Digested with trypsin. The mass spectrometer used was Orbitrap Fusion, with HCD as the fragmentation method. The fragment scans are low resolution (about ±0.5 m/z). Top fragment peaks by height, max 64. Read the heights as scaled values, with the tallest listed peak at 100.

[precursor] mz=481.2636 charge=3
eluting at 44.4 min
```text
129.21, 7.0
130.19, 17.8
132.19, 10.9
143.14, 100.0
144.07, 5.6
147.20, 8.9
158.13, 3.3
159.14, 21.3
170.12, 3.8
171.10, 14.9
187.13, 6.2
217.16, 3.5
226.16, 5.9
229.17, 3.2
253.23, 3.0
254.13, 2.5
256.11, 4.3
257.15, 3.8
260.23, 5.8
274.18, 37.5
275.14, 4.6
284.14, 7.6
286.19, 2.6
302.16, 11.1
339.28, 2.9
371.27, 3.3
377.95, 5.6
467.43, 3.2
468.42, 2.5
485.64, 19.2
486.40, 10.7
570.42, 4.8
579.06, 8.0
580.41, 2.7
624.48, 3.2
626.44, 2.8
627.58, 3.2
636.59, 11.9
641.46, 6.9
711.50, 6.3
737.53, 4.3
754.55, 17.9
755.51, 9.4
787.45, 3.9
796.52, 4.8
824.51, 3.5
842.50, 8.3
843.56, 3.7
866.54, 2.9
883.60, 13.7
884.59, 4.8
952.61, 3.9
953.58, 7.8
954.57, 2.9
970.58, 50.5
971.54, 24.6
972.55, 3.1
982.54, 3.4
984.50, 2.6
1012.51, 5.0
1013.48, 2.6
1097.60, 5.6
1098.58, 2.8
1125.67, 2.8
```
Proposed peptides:
  GLDWSELRPQLK	very high
Elemental formula: C65H104N18O19; Calculated mass: 1440.7725 Da; Precursor mass error: -2.5 ppm; Explained intensity: 65%; Backbone bonds with an ion: 8 of 11; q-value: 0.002; Order not fixed by the main ion series: G1-L2, R8-Q10
Labelled peaks: 147.20 -> y1, 260.23 -> y2, 641.46 -> y5, 754.55 -> y6, 377.95 -> y6++, 883.60 -> y7, 970.58 -> y8, 485.64 -> y8++, 579.06 -> y9++, 636.59 -> y10++, 171.10 -> b2, 286.19 -> b3, 129.21 -> y1-H2O, 130.19 -> y1-NH3, 371.27 -> y3-NH3, 467.43 -> y4-H2O, 624.48 -> y5-NH3, 737.53 -> y6-NH3, 866.54 -> y7-NH3, 952.61 -> y8-H2O, 953.58 -> y8-NH3, 143.14 -> a2, 159.14 -> imm W, 755.51 -> y6 M+1, 884.59 -> y7 M+1, 954.57 -> y8-NH3 M+1, 971.54 -> y8 M+1